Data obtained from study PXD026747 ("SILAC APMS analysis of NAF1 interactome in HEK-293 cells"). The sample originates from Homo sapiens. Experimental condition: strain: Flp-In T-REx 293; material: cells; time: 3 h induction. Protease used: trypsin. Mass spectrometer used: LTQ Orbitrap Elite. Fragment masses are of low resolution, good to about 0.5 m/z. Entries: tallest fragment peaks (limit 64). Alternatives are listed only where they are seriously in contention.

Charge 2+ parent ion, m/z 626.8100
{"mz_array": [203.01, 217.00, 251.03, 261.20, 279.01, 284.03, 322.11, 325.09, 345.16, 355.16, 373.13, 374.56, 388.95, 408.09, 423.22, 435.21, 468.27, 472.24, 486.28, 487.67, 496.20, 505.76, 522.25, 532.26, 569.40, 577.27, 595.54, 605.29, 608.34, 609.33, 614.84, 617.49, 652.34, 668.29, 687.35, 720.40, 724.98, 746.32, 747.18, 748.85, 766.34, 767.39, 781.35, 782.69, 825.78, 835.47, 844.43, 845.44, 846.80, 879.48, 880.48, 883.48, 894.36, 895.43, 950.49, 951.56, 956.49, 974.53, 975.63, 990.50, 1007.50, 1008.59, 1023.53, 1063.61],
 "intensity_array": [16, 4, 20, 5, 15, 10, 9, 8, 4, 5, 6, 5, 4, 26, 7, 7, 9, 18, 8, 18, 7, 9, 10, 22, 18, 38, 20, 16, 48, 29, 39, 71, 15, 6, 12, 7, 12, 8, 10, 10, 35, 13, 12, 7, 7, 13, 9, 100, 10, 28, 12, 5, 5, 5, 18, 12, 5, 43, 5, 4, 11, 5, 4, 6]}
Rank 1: FMEPYIFGSR[Label:13C(6)] (near certain)
Modifications: a heavy SILAC label on R10; Error: +0.1 ppm; Protein's organism: Homo sapiens; Stretches of unproven order: F1-M2, P4-Y5, G8-R10
Explained peaks:
325.09  y3
472.24  y4
845.44  y7
423.22  y7^2
974.53  y8
487.67  y8^2
279.01  b2
408.09  b3
668.29  b5
781.35  b6
956.49  y8-H2O
261.20  b2-H2O
251.03  a2 or y2-NH3
617.49  precursor-H2O^2
975.63  y8+i